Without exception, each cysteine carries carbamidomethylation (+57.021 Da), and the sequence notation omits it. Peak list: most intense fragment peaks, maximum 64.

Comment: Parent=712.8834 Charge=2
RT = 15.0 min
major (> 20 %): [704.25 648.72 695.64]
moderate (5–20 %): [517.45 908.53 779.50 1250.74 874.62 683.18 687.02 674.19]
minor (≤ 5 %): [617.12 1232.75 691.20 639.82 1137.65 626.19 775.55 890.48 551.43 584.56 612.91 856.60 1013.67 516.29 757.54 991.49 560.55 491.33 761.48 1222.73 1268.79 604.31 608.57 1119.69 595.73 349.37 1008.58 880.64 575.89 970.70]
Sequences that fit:
* EAGHRVEETKLR, probability 0.99
Modifications: none; Molecular formula: C59H101N21O20; Calculated monoisotopic mass: 1423.7532 Da; Backbone bonds with an ion: 9 of 11; Neutral mass: 1423.752 Da
Ions assigned: y4 = 517.45; y6 = 775.55; y7 = 874.62; y9++ = 584.56; y10++ = 612.91; y11++ = 648.72; b5 = 551.43; b7 = 779.50; b8 = 908.53; b10 = 1137.65; b11 = 1250.74; y6-H2O = 757.54; y7-H2O = 856.60; y8-NH3 = 1013.67; b7-H2O = 761.48; b8-H2O = 890.48; b10-H2O = 1119.69; b11-H2O = 1232.75; parent-H2O++ = 704.25

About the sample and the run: Sample origin: Arabidopsis thaliana. Recorded for this sample: material: cell suspension culture; strain: PSB-D. Enzymatic digestion was performed using trypsin. The instrument was LTQ Orbitrap Velos. Fragment tolerance: 0.5 m/z.